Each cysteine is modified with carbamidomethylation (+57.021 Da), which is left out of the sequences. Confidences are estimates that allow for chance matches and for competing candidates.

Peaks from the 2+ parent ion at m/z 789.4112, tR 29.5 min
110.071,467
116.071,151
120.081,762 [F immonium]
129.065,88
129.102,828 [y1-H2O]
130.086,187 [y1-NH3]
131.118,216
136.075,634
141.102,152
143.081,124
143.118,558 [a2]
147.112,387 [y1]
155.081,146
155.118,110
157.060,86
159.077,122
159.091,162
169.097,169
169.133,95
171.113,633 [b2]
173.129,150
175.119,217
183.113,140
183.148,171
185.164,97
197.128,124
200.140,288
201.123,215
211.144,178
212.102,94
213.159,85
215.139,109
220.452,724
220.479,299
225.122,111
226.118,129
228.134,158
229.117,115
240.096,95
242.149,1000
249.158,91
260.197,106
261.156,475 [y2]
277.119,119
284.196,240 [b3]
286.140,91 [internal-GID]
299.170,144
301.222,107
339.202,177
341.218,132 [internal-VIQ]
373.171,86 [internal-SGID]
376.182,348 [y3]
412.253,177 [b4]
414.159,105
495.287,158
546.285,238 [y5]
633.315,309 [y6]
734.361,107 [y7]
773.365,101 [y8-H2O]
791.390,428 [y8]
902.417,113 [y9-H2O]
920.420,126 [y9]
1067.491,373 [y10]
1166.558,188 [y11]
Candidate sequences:
* AVIQVFEGTSGIDNK - 99%
Intensity explained: 46%
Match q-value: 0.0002
Protein match: V-type proton ATPase subunit B (VAPB, Q25691)

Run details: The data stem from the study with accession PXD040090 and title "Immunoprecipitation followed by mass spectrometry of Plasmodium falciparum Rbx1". The material is from Plasmodium falciparum 3D7. Sample details: genotype: episomal PfRbx1-myc expression; treatment: Myc-Trap immunoprecipitation; extract: anti-Myc immunoprecipitate eluate. The peptides come from proteins digested with trypsin. Fragment spectra were generated by HCD and measured on Q Exactive HF.